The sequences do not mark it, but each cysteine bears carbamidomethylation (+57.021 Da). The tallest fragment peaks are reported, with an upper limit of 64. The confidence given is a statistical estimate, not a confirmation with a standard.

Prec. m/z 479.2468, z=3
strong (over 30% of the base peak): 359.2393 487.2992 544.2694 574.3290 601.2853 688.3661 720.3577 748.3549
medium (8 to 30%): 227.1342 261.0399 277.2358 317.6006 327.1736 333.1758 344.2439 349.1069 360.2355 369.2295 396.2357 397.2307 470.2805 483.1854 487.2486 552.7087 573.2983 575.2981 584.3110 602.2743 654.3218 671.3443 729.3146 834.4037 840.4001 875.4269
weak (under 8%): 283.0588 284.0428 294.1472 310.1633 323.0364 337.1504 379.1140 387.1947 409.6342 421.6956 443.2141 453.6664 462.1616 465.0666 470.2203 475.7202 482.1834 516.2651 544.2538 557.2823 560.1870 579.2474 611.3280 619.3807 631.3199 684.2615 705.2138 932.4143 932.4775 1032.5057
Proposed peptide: RGLCGGFNSQIAR
Reliability: 99%
Theoretical neutral mass: 1434.7150 Da
Bonds covered: 7 of 12
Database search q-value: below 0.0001
Protein: ATP synthase gamma chain (atpG, Q57B87)
Location: 87-99
Organism: Brucella abortus
Precursor neutral mass: 1434.719 Da
Residues the ladder does not order: R1-C4, I11-R13
What each peak is:
359.2393: y3
470.2203: b4-NH3
487.2486: b4
487.2992: y4
544.2694: b5
574.3290: y5
601.2853: b6
671.3443: y6-NH3
688.3661: y6
720.3577: a7
748.3549: b7
875.4269: y8-NH3
932.4143: b9-NH3

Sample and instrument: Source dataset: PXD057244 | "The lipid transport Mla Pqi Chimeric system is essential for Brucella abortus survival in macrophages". The sample under study is from Brucella abortus. Sample details: material: cell lysate; extract: Strep-tag affinity pull-down of MpcA (MagStrep XT beads). Protease used: trypsin. The mass spectrometer used for acquisition was timsTOF Pro.